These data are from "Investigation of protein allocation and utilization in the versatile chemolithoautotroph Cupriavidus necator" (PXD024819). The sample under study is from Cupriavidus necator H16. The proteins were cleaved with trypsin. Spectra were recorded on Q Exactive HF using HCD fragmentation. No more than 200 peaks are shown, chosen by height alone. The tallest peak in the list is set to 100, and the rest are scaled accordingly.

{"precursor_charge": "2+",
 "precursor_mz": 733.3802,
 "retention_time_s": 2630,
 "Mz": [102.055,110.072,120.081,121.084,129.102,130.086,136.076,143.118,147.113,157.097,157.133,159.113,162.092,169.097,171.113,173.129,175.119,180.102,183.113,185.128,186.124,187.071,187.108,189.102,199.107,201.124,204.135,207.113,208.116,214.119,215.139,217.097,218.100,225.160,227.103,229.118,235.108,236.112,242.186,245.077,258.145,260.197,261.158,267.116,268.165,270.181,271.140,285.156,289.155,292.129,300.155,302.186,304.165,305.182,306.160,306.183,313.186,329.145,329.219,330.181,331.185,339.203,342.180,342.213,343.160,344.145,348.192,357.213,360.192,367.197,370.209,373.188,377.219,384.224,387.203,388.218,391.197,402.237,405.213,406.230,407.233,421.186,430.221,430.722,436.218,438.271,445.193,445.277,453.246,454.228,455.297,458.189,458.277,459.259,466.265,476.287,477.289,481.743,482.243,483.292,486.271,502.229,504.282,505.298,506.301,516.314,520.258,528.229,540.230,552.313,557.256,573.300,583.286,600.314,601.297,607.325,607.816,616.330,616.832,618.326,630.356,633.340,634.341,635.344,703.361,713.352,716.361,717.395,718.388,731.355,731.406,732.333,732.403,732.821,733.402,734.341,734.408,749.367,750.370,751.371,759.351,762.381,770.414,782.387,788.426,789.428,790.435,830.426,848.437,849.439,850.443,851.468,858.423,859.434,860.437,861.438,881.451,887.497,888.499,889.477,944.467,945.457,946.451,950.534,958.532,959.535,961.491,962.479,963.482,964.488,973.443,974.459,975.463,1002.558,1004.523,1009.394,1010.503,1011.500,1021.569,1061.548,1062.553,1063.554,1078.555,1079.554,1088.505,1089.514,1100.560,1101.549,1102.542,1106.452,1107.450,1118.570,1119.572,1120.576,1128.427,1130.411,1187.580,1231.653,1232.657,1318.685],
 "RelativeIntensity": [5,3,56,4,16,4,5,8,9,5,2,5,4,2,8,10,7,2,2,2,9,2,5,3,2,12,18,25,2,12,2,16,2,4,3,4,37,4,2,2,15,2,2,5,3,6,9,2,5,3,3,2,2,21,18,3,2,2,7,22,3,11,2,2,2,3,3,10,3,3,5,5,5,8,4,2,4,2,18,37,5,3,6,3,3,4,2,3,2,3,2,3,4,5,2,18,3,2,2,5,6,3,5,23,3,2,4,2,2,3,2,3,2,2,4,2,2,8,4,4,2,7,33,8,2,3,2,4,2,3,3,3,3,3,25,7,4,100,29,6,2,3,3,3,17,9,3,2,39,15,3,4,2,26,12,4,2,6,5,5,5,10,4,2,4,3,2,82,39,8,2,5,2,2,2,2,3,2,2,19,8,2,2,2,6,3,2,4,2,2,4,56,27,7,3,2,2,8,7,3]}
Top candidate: FSLGVNVN(deam)EVTTGK
Est. probability: 0.99
Modifications: deamidation on N8; Theoretical neutral mass: 1464.7460 Da; Precursor error: -0.1 ppm; Share of listed intensity explained: 71%; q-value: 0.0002; Protein match: Dihydrolipoyl dehydrogenase (odhL, P52992); Position in protein: 240-253; Species: Cupriavidus necator; Observed mass: 1464.746 Da; Residues whose order the peaks leave open: none
Fragment matches:
mz,ion
102.055,imm. E
120.081,imm. F
121.084,imm. F isotope
129.102,y1-H2O
130.086,y1-NH3
143.118,internal-LG-CO
147.113,y1
157.097,internal-GV
171.113,internal-LG
173.129,internal-SL-CO
183.113,internal-SL-H2O
186.124,y2-H2O
187.108,y2-NH3
201.124,internal-SL
204.135,y2
207.113,a2
208.116,a2 isotope
214.119,internal-VN
217.097,b2-H2O
218.100,b2-H2O isotope
229.118,internal-EV
235.108,b2
236.112,b2 isotope
245.077,internal-N(deam)E
258.145,internal-SLG
270.181,internal-LGV
271.140,internal-GVN
305.182,y3
306.183,y3 isotope
313.186,internal-VNV
329.145,internal-NVN(deam)
330.181,b3-H2O
331.185,b3-H2O isotope
344.145,internal-VN(deam)E
348.192,b3
357.213,internal-SLGV
370.209,internal-GVNV
377.219,a4
384.224,internal-LGVN
387.203,b4-H2O
388.218,y4-H2O
405.213,b4
406.230,y4
407.233,y4 isotope
445.193,internal-N(deam)EVT
458.189,internal-NVN(deam)E
476.287,a5
477.289,a5 isotope
481.743,y9^2+
482.243,y9^2+ isotope
486.271,b5-H2O
504.282,b5
505.298,y5
506.301,y5 isotope
600.314,b6-H2O
601.297,b6-NH3
607.325,y12-H2O^2+
607.816,y12-NH3^2+
616.330,y12^2+
616.832,y12^2+ isotope
618.326,b6
634.341,y6
635.344,y6 isotope
717.395,b7
731.355,y7-H2O
749.367,y7
750.370,y7 isotope
751.371,y7 2nd isotope
830.426,y8-H2O
848.437,y8
849.439,y8 isotope
850.443,y8 2nd isotope
944.467,y9-H2O
945.457,y9-NH3
962.479,y9
963.482,y9 isotope
964.488,y9 2nd isotope
1061.548,y10
1062.553,y10 isotope
1063.554,y10 2nd isotope
1100.560,y11-H2O
1101.549,y11-NH3
1118.570,y11
1119.572,y11 isotope
1120.576,y11 2nd isotope
1231.653,y12
1232.657,y12 isotope
1318.685,y13